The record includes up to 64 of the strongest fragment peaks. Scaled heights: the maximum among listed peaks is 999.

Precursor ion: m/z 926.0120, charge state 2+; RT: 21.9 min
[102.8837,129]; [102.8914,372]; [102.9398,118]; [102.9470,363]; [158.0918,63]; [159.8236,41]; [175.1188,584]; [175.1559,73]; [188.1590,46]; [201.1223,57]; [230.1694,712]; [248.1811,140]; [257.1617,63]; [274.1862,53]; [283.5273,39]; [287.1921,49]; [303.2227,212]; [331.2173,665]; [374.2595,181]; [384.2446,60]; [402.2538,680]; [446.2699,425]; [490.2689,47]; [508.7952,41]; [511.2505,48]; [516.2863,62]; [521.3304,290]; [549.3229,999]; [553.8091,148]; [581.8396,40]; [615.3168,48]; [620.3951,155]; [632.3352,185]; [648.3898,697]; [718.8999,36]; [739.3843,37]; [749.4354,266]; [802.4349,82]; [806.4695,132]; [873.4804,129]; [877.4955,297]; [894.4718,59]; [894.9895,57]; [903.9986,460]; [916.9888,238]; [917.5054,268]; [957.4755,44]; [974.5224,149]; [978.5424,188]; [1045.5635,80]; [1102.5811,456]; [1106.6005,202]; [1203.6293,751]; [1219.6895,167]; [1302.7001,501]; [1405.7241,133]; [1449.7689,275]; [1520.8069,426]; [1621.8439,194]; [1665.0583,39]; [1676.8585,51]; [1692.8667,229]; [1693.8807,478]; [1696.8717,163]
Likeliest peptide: [TMT6plex]-TAFVTGATAGIGEATVR (confident)
Calculated mass: 1850.0101 Da | Cleavages seen: 14 of 16 | Measured neutral mass: 1850.009 Da | Stretches of unproven order: G12-E13, A14-T15
Labelled peaks: 158.0918 is y1-NH3, 175.1188 is y1, 201.1223 is internal-VT, 230.1694 is intact tag, 257.1617 is y2-NH3, 274.1862 is y2, 303.2227 is a1, 331.2173 is b1, 374.2595 is a2, 384.2446 is b2-H2O, 402.2538 is b2, 446.2699 is y4, 521.3304 is a3, 549.3229 is b3, 620.3951 is a4, 632.3352 is y6, 648.3898 is b4, 749.4354 is b5, 802.4349 is y8, 806.4695 is b6, 873.4804 is y9, 877.4955 is b7, 917.5054 is prec-NH3 2+, 974.5224 is y10, 978.5424 is b8, 1045.5635 is y11, 1102.5811 is y12, 1106.6005 is b10, 1203.6293 is y13, 1219.6895 is b11, 1302.7001 is y14, 1449.7689 is y15, 1520.8069 is y16

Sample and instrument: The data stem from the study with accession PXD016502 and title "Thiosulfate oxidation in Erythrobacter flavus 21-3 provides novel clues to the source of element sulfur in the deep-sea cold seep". Sampled organism(s): Qipengyuania flava. Sample details: strain: 21-3; genome: CP032228; material: cells; genotype: wild type; medium: 2216E marine broth in artificial seawater. The protease here was trypsin. For these measurements the instrument was Q Exactive Plus and fragmentation was done by HCD.